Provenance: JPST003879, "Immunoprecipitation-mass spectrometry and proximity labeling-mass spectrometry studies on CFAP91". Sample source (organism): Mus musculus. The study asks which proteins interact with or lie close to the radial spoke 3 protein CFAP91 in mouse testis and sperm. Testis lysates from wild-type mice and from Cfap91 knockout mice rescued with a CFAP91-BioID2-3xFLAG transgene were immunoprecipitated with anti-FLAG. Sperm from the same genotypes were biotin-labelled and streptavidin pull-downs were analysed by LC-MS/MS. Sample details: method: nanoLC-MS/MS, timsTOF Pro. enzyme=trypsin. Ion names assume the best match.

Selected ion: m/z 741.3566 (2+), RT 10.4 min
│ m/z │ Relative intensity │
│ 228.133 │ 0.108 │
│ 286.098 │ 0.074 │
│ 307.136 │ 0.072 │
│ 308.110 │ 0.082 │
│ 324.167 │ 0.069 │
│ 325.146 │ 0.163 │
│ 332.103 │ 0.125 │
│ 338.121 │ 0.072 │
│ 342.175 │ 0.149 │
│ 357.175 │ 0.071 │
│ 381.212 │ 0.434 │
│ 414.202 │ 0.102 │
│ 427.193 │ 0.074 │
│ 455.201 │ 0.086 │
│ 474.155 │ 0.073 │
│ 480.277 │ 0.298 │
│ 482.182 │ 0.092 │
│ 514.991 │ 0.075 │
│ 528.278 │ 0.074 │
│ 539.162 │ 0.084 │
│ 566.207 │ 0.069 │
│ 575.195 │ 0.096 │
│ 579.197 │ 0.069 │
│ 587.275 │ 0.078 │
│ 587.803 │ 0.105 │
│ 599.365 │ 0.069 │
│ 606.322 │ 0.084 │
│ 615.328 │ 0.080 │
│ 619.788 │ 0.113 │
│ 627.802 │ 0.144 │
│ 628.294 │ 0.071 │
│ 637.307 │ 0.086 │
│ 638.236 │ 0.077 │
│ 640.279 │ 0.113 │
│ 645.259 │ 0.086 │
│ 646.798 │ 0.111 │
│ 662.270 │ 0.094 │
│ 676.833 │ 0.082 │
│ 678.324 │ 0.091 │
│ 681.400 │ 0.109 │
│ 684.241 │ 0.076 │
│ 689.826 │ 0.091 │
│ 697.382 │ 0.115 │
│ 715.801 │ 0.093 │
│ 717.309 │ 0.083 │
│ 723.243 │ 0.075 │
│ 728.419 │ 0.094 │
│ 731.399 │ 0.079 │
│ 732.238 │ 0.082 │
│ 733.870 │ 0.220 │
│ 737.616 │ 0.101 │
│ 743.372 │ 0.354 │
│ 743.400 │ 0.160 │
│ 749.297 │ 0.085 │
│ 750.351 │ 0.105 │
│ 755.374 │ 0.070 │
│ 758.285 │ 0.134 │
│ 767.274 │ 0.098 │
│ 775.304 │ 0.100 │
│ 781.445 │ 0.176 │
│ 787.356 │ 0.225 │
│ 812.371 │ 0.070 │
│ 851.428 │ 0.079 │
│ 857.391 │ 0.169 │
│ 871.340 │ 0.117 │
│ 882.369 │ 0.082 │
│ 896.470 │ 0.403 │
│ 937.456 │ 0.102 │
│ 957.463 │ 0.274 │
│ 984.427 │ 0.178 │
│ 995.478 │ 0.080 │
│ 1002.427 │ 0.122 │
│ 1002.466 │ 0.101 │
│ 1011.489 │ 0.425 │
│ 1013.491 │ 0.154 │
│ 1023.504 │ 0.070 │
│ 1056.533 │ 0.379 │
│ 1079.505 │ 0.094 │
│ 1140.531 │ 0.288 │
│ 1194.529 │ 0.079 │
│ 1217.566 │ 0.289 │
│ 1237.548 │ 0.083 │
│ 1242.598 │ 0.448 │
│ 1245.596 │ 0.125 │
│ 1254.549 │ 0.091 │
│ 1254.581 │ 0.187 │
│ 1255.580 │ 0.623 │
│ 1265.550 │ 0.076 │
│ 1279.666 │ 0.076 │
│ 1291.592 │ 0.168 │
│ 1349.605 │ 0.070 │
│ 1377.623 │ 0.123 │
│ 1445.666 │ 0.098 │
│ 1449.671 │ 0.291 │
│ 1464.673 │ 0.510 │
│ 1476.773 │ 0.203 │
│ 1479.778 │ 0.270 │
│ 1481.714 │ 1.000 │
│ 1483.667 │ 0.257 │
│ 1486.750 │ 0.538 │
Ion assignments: 381.212 -> y3, 480.277 -> y4, 781.445 -> y7, 896.470 -> y8, 1011.489 -> y9, 1140.531 -> y10, 1254.581 -> y11, 627.802 -> y11²⁺, 228.133 -> b2, 342.175 -> b3, 1002.427 -> b9, 1237.548 -> y11-NH3, 324.167 -> b3-H2O, 325.146 -> b3-NH3, 684.241 -> b6-NH3, 871.340 -> b8-H2O, 984.427 -> b9-H2O, 1481.714 -> parent, 357.175 -> internal LNE
Best candidate: NLNEDDTSLVFSK
ID confidence: 0.99
Modifications: none
Elemental formula: C63H100N16O25
Precursor error: -4.0 ppm
Explained intensity: 29%
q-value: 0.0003
Organism: Mus musculus
Neutral mass: 1480.699 Da